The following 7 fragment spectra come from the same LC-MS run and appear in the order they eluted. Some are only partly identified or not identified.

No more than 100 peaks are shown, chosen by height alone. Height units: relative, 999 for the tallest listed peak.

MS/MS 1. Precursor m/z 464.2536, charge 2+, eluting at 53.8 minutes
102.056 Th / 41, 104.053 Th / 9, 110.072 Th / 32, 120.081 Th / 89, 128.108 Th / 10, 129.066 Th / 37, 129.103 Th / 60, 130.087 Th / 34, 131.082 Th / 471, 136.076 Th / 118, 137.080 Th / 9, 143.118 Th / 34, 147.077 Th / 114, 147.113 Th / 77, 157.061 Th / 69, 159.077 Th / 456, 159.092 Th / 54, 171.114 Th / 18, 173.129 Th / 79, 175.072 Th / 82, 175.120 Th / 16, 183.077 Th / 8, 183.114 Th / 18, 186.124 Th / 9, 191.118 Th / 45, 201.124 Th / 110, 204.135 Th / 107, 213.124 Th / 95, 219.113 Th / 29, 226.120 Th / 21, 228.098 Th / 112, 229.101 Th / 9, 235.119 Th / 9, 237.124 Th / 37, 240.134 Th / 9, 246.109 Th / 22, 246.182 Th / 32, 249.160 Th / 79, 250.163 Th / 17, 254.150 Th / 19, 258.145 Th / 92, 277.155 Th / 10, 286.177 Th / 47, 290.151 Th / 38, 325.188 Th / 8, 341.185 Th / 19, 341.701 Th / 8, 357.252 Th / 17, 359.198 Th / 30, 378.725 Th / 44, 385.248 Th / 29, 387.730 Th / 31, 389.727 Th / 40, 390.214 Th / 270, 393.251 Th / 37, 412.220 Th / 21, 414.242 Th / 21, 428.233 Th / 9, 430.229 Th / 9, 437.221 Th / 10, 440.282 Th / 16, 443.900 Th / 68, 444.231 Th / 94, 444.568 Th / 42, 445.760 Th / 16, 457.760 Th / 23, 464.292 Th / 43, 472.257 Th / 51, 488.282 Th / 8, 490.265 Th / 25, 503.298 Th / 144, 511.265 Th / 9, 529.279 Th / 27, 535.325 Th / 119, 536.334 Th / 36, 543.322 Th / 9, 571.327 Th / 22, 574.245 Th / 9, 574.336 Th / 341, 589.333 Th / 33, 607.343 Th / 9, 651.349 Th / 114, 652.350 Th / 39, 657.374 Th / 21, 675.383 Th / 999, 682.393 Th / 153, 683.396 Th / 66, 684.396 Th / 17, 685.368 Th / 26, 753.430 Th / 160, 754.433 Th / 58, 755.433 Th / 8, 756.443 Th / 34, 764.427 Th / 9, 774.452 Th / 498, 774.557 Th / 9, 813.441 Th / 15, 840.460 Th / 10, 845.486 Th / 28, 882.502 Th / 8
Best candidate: SSAFAAFVK (prob. 0.99)
Matched peaks: immonium F 120.081, y1-H2O 129.103, y1-NH3 130.087, a2 147.077, y1 147.113, b2-H2O 157.061, b2 175.072, b3-H2O 228.098, b3-H2O isotope 229.101, b3 246.109, y2 246.182, y6++ 341.701, y3 393.251, y8-NH3++ 412.220, y5 535.325, y6 682.393, y6 isotope 683.396, y6 2nd isotope 684.396, y7 753.430, y7 isotope 754.433, y7 2nd isotope 755.433, y8 840.460

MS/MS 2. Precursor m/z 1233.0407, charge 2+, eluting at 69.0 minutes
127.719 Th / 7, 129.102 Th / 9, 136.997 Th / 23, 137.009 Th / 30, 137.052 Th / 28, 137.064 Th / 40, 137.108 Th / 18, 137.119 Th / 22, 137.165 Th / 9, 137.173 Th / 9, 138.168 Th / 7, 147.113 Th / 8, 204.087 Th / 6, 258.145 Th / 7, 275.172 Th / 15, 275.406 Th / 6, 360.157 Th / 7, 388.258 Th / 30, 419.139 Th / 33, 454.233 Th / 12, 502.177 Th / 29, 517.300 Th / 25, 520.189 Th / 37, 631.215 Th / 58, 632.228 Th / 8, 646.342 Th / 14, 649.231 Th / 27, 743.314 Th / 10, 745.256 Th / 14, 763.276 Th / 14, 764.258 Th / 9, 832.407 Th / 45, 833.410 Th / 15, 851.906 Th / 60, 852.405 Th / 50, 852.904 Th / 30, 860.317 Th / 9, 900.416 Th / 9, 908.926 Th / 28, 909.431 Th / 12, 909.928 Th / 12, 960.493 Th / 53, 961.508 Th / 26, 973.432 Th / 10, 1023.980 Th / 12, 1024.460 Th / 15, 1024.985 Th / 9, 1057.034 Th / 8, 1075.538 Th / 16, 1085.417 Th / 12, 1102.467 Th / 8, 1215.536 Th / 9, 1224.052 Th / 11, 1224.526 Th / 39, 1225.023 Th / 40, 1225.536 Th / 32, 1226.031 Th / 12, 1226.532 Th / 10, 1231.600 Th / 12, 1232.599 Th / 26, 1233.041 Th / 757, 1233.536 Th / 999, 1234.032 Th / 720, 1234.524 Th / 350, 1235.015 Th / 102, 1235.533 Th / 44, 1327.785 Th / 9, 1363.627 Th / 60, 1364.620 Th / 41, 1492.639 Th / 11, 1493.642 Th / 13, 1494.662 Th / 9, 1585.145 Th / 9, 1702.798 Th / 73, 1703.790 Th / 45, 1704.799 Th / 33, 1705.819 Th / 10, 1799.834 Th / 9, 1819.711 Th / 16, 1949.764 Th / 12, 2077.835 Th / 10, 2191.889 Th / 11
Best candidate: C[Carbamidomethyl]FQ[Ammonia-loss]TENPLEC[Carbamidomethyl]QDKGEEELQK (prob. 0.75)
Matched peaks: y1-H2O 129.102, y1 147.113, y2-NH3 258.145, y2 275.172, internal-FQ[Ammonia-loss]T 360.157, y3 388.258, b3 419.139, internal-ENPL 454.233, b4-H2O 502.177, y4 517.300, b4 520.189, b5-H2O 631.215, y5 646.342, b5 649.231, b6-H2O 745.256, b6 763.276, y7 832.407, y7 isotope 833.410, y14++ 851.906, y14++ isotope 852.405, y14++ 2nd isotope 852.904, b7 860.317, y15-NH3++ 900.416, y15++ 908.926, y15++ isotope 909.431, y15++ 2nd isotope 909.928, y8 960.493, y16++ 973.432, y17++ 1023.980, y9 1075.538, b9-NH3 1085.417, b9 1102.467, precursor-H2O++ 1224.052, precursor-NH3++ 1224.526, precursor-NH3++ isotope 1225.023, precursor++ 1233.041, precursor++ isotope 1233.536, precursor++ 2nd isotope 1234.032, precursor++ 3rd isotope 1234.524, y11 1363.627, y11 isotope 1364.620, y12 1492.639, y12 isotope 1493.642, y14 1702.798, y14 isotope 1703.790, y14 2nd isotope 1704.799, y15-NH3 1799.834, b15 1819.711, b17 2077.835

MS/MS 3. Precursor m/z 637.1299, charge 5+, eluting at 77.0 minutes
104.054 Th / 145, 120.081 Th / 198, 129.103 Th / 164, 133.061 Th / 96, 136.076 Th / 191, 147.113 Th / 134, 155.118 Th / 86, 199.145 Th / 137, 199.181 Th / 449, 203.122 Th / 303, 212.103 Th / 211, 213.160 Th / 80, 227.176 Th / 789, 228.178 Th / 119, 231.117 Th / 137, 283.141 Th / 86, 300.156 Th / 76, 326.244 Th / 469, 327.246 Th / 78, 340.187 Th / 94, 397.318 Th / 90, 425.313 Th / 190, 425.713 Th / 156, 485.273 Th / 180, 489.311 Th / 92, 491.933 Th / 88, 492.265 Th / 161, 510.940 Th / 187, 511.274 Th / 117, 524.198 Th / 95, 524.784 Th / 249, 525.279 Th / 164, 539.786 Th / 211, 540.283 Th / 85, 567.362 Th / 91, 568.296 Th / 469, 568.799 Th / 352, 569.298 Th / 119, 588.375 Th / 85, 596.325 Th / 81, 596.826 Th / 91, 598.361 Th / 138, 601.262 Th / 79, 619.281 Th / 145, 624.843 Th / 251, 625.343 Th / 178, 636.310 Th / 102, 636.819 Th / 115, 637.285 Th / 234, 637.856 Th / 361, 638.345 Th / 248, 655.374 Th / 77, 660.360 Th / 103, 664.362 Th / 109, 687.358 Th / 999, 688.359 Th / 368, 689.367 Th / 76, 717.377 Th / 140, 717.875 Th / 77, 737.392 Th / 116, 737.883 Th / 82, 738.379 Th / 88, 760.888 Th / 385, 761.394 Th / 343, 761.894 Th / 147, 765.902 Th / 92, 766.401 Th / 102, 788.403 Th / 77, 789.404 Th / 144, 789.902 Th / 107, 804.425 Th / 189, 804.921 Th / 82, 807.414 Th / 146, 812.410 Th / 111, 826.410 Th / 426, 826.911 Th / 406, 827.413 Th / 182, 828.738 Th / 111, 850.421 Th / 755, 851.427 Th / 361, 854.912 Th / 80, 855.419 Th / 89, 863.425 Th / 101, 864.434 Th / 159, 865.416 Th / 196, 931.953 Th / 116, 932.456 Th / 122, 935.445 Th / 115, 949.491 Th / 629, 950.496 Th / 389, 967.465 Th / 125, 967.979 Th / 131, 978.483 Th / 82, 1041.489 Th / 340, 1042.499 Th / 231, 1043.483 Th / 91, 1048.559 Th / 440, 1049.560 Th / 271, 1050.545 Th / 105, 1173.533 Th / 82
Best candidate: KVADALTNAVAHVDDMPNALSALSD[Carbamidomethyl]LHAHK (prob. 0.25); else KVADALTNAVAHVDDMPNALSALSDLHAH[Carbamidomethyl]K (prob. 0.05); else KVADALTNAVAHVDDMPNALSALSDLH[Carbamidomethyl]AHK (prob. 0.05)
Too few site-determining ions to place the modification firmly.
Matched peaks, taking the likeliest candidate: immonium M 104.054, y1-H2O 129.103, y1 147.113, internal-PNA 283.141, internal-DAL 300.156, b5 485.273, y4 492.265, y14+++ 510.940, y14+++ isotope 511.274, y9++ 524.784, y10++ 568.296, y10++ isotope 568.799, y10++ 2nd isotope 569.298, b12++ 596.325, b12++ isotope 596.826, b6 598.361, y11++ 624.843, y11++ isotope 625.343, y12++ 660.360, y13++ 717.377, y13++ isotope 717.875, b15++ 760.888, b15++ isotope 761.394, b15++ 2nd isotope 761.894, y14++ 765.902, y14++ isotope 766.401, b16++ 826.410, b16++ isotope 826.911, b16++ 2nd isotope 827.413, y7 864.434, b18++ 931.953, b18++ isotope 932.456, b19++ 967.465, y9 1048.559, y9 isotope 1049.560

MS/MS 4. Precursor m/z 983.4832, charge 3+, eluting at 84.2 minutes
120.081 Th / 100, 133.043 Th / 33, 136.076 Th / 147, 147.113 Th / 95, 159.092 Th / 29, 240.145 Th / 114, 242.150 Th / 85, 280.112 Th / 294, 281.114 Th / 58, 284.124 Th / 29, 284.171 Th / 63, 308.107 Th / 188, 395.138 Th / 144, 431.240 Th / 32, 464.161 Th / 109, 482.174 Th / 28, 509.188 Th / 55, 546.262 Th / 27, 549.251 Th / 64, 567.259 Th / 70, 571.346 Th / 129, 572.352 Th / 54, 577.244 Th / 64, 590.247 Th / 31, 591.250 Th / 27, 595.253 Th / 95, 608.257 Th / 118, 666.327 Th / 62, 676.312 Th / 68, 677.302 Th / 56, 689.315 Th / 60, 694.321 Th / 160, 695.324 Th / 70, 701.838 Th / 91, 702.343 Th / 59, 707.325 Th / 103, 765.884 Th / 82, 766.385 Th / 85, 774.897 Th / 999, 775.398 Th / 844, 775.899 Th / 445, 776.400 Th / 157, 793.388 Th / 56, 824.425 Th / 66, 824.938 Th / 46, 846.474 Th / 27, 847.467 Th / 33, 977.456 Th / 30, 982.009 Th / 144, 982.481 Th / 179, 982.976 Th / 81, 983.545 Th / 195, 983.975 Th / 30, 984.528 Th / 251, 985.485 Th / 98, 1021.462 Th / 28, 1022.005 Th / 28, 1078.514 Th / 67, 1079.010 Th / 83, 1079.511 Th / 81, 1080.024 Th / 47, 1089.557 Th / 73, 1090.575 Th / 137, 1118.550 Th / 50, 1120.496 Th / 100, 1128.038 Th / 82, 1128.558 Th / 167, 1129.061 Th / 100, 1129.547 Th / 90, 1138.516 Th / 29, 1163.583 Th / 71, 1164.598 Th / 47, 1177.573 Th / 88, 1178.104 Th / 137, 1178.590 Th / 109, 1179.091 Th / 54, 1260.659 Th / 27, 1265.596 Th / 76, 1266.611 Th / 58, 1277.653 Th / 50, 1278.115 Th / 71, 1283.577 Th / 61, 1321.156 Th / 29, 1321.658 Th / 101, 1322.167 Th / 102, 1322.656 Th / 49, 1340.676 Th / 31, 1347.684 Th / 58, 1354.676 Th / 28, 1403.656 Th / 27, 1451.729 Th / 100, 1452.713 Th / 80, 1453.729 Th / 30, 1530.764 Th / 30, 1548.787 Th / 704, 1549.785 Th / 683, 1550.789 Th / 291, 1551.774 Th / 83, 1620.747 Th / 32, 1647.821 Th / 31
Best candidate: C[Carbamidomethyl]FSSLVVDETYVPPAFSDDKFIFHK (prob. 0.99)
Matched peaks: immonium F 120.081, a1 133.043, immonium Y 136.076, y1 147.113, a2 280.112, a2 isotope 281.114, y2 284.171, b2 308.107, b3 395.138, y3 431.240, b4-H2O 464.161, b4 482.174, internal-DETY 509.188, a5 567.259, b5-H2O 577.244, b5 595.253, a6 666.327, b6-H2O 676.312, b6 694.321, b6 isotope 695.324, y13-H2O++ 765.884, y13-NH3++ 766.385, y13++ 774.897, y13++ isotope 775.398, y13++ 2nd isotope 775.899, y13++ 3rd isotope 776.400, b7 793.388, y14++ 824.425, precursor-H2O+++ 977.456, y18++ 1078.514, y18++ isotope 1079.010, y18++ 2nd isotope 1079.511, y9-H2O 1118.550, b10-H2O 1120.496, y19++ 1128.038, b10 1138.516, y20++ 1177.573, y22++ 1277.653, b11-H2O 1283.577, y23++ 1321.156, y11 1354.676, y12 1451.729, y13-H2O 1530.764, y13 1548.787, y13 isotope 1549.785, y13 2nd isotope 1550.789, y14 1647.821

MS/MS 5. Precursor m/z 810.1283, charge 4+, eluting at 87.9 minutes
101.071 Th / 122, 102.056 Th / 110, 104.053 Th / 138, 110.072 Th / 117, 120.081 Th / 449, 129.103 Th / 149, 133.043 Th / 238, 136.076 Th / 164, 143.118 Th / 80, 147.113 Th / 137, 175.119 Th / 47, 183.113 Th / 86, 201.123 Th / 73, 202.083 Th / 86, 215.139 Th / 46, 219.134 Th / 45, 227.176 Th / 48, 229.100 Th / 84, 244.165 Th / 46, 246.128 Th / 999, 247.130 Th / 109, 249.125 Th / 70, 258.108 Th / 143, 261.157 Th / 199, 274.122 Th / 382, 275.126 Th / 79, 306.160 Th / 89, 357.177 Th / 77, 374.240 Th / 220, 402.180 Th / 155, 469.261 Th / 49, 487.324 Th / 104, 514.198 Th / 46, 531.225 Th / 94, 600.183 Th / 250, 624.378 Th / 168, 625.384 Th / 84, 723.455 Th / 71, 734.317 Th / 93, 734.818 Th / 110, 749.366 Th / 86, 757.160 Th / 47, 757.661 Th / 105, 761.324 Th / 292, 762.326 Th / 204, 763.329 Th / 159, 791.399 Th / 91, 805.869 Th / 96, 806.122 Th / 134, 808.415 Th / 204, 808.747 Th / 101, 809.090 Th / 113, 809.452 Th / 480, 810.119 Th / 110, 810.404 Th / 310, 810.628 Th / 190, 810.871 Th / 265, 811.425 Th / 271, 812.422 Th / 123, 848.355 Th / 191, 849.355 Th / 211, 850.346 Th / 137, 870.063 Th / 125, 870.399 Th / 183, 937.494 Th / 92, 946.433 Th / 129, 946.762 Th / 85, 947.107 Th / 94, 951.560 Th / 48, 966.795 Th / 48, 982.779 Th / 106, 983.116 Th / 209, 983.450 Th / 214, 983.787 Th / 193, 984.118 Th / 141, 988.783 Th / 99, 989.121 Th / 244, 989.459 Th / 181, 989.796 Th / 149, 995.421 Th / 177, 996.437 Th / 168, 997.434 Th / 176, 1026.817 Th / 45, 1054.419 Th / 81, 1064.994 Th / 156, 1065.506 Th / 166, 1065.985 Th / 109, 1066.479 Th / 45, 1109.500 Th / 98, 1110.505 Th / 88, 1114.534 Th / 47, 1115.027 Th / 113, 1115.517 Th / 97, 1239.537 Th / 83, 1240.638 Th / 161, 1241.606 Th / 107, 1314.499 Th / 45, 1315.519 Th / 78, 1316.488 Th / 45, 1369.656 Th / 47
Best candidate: C[Carbamidomethyl]LQEVWGHVGADDLC[Carbamidomethyl]QEC[Carbamidomethyl]EDIVHILNK (prob. 0.99)
Matched peaks: immonium Q 101.071, immonium E 102.056, immonium H 110.072, y1-H2O 129.103, a1 133.043, y1 147.113, internal-IL 227.176, y4++ 244.165, a2 246.128, a2 isotope 247.130, internal-QE 258.108, y2 261.157, b2 274.122, b2 isotope 275.126, internal-QEV 357.177, y3 374.240, b3 402.180, y4 487.324, b4-NH3 514.198, b4 531.225, y5 624.378, y5 isotope 625.384, y6 723.455, b13++ 734.317, b13++ isotope 734.818, y12++ 749.366, precursor-NH3++++ 805.869, precursor-NH3++++ isotope 806.122, precursor++++ 810.119, y22+++ 870.063, y22+++ isotope 870.399, y8 951.560, y25+++ 988.783, y25+++ isotope 989.121, y25+++ 2nd isotope 989.459, y25+++ 3rd isotope 989.796, y18++ 1064.994, b9 1109.500, b9 isotope 1110.505, y19++ 1114.534, y19++ isotope 1115.027, y10 1240.638, y11 1369.656

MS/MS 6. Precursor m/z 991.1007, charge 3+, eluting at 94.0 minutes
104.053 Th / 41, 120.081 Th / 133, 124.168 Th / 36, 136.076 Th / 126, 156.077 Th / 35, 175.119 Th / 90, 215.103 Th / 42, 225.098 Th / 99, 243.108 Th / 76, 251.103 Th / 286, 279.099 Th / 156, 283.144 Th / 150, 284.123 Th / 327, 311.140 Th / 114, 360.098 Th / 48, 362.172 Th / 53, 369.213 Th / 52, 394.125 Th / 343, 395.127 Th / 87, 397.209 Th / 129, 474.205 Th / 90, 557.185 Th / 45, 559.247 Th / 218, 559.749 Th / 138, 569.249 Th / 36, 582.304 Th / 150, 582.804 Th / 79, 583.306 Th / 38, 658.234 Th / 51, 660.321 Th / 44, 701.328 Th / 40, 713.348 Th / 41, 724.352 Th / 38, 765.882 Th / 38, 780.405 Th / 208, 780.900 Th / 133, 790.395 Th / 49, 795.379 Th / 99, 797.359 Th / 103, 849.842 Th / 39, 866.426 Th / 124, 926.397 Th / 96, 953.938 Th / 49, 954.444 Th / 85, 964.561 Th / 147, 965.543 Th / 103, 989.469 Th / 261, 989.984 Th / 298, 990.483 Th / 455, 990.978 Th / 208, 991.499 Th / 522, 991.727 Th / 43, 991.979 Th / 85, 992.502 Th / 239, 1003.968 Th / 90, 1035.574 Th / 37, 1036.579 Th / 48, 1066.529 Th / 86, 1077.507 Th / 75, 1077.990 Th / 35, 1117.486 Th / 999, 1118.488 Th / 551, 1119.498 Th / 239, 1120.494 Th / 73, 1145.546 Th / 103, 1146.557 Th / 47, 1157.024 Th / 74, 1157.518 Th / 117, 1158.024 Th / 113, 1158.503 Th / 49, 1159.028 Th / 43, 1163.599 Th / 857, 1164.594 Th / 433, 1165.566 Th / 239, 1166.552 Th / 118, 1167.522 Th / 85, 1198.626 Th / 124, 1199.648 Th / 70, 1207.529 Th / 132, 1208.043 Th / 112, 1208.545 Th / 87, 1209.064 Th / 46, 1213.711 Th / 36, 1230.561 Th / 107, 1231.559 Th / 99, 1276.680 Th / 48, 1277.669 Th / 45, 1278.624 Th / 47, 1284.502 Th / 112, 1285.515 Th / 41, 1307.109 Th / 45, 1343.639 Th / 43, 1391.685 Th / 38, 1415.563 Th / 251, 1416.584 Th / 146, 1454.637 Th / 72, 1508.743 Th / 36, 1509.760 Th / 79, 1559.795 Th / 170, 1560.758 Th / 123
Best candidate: DYDYTC[Carbamidomethyl]FVFSDVDLIPMNDHNAYR at M+1 (prob. 0.90)
Matched peaks: immonium M 104.053, immonium F 120.081, immonium Y 136.076, y1 175.119, a2 251.103, b2 279.099, b3 394.125, b3 isotope 395.127, b4 557.185, y9++ 559.247, y9++ isotope 559.749, b5 658.234, y5 660.321, y16++ 953.938, y16++ isotope 954.444, y9 1117.486, y9 isotope 1118.488, y9 2nd isotope 1119.498, y9 3rd isotope 1120.494, y19++ 1157.024, y19++ isotope 1157.518, y19++ 2nd isotope 1158.024, y20++ 1207.529, y10 1230.561, y10 isotope 1231.559, y11 1343.639

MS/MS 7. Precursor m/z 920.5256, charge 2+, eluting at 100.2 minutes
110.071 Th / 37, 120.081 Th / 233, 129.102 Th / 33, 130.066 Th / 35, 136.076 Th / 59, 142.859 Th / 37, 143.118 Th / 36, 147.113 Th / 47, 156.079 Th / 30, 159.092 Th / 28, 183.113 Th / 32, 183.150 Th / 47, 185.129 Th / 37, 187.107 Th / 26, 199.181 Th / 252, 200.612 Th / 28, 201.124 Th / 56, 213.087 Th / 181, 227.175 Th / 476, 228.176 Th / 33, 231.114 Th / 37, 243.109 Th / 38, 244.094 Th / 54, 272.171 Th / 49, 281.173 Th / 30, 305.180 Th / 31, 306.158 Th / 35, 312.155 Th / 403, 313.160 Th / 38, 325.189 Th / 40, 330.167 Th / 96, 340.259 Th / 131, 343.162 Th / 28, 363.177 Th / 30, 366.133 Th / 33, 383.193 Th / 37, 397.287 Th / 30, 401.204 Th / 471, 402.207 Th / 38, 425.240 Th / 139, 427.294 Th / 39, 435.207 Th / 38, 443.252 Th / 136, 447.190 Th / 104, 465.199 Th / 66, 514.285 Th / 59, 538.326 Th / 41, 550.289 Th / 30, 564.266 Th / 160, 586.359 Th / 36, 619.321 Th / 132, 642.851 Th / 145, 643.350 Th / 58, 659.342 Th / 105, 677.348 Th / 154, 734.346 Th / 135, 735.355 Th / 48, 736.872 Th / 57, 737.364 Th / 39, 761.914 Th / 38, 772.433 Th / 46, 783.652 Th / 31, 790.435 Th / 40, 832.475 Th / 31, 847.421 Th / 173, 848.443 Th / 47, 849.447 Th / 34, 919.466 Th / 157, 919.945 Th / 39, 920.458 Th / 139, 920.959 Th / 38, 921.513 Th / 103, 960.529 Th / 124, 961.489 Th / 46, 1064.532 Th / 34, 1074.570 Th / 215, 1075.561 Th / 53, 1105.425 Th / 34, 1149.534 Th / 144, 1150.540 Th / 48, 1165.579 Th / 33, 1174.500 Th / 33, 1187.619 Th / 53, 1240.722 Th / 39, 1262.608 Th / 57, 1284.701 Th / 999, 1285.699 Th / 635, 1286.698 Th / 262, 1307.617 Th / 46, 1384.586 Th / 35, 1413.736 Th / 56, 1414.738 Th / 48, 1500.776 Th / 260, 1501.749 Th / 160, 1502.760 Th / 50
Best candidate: LLLSEPINIIDALEMR (prob. 0.99)
Matched peaks: internal-LS-H2O 183.113, internal-AL 185.129, a2 199.181, internal-LS 201.124, b2 227.175, b2 isotope 228.176, y2 306.158, internal-LSE-H2O 312.155, internal-LSE-H2O isotope 313.160, internal-PIN 325.189, internal-LSE 330.167, b3 340.259, b4 427.294, y3 435.207, internal-LLSE 443.252, b5-H2O 538.326, y5 619.321, y11++ 642.851, y11++ isotope 643.350, y6 734.346, y6 isotope 735.355, y7 847.421, y8 960.529, y9 1074.570, y11 1284.701, y11 isotope 1285.699, y11 2nd isotope 1286.698, y12 1413.736, y12 isotope 1414.738, y13 1500.776

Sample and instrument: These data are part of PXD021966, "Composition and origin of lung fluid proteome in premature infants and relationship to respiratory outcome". The sample was prepared from Homo sapiens. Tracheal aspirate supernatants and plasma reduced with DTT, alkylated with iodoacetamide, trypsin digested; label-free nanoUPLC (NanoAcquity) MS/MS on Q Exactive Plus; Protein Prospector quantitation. Conditions of this sample: material: tracheal aspirate; clinical group: intubated premature infant with lung injury. The proteins had been digested by trypsin. Fragmented using HCD.